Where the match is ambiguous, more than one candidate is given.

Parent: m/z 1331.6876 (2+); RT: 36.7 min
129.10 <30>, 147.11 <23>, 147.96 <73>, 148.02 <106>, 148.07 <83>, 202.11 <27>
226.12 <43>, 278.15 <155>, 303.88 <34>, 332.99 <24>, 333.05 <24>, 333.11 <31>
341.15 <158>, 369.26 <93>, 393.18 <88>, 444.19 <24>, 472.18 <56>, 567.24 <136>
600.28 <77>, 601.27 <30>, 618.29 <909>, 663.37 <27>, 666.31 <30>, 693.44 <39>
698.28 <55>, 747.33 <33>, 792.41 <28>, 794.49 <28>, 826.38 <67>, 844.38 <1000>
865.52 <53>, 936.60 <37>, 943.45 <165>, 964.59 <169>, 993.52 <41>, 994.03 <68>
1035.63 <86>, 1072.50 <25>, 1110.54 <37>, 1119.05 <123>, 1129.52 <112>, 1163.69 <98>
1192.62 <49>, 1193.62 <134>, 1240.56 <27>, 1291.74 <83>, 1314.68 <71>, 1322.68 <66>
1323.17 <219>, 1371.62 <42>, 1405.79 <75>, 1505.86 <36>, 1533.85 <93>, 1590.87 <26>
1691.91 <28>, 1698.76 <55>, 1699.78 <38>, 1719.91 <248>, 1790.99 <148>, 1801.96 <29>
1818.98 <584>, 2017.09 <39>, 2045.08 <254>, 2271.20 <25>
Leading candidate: VLRPQVTAVAQQNQGEVPEPQDMK
Probability: 99%
PTMs: none
Monoisotopic mass: 2661.3544 Da
Intensity explained: 84%
Backbone bonds with an ion: 18 of 23
Order taken from the database: V1-R3, P4-V6, P20-Q21
Peak assignments:
129.10 → y1-18
147.11 → y1
226.12 → PQ internal
278.15 → y2
341.15 → PQD internal
369.26 → b3
393.18 → y3
472.18 → PQDM internal
567.24 → PEPQD internal
600.28 → y5-18
618.29 → y5
693.44 → b6
698.28 → PEPQDM internal
747.33 → y6
794.49 → b7
826.38 → y7-18
844.38 → y7
865.52 → b8
936.60 → a9
943.45 → y8
964.59 → b9
1035.63 → b10
1072.50 → y9
1129.52 → y10
1163.69 → b11
1240.56 → y11-17
1291.74 → b12
1322.68 → parent-18^2
1323.17 → parent-17^2
1371.62 → y12
1405.79 → b13
1505.86 → a14
1533.85 → b14
1590.87 → b15
1691.91 → a16
1698.76 → y15
1719.91 → b16
1790.99 → a17
1801.96 → b17-17
1818.98 → b17
2017.09 → a19
2045.08 → b19

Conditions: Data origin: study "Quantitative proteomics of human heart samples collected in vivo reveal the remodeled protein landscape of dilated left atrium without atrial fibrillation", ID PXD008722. Organism: Homo sapiens. Sample conditions: material: right atrium biopsy; clinical group: mitral valve regurgitation; fraction: 10. enzyme=trypsin. Note that the data were acquired on Q Exactive with HCD fragmentation.